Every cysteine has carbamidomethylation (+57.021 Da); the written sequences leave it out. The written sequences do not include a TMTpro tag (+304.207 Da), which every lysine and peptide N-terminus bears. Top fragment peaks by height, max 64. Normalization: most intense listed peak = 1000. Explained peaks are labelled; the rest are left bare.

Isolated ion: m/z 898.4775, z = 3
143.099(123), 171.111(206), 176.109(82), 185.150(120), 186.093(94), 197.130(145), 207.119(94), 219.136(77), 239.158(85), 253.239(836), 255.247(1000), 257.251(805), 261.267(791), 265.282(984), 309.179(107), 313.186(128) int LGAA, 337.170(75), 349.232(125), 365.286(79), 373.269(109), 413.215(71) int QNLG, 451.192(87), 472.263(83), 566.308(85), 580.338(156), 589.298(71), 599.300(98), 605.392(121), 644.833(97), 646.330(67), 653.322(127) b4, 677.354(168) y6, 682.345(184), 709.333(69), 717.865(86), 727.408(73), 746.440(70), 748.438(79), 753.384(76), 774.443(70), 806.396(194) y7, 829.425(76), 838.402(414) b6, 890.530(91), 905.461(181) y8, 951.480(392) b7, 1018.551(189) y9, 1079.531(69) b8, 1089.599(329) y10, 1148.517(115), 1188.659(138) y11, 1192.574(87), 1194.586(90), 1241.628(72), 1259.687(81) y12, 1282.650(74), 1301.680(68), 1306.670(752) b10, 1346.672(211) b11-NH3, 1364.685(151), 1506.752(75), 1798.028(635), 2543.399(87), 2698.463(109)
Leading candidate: GM[+15.9949]GSGQLQNLGAAVAIVESSNTIR [99%]
Monoisotopic mass: 2692.4139 Da
Error: -1.2 ppm
Matched intensity: 27%
Bond coverage: 12 of 23
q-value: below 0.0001

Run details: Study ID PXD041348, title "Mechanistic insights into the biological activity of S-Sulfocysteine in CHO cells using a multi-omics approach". This sample is of Cricetulus griseus origin. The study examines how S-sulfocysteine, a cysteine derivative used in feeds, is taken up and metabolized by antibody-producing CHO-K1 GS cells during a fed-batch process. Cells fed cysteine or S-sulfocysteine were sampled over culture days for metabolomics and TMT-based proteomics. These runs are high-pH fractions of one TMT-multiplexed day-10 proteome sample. Experimental condition: run type: fraction series; strain: CHO-K1 GS; material: cells; extract: tryptic peptides, high pH reversed-phase fraction; fraction: fraction 3. Proteolysis was carried out with trypsin. Note that the instrument was timsTOF Pro.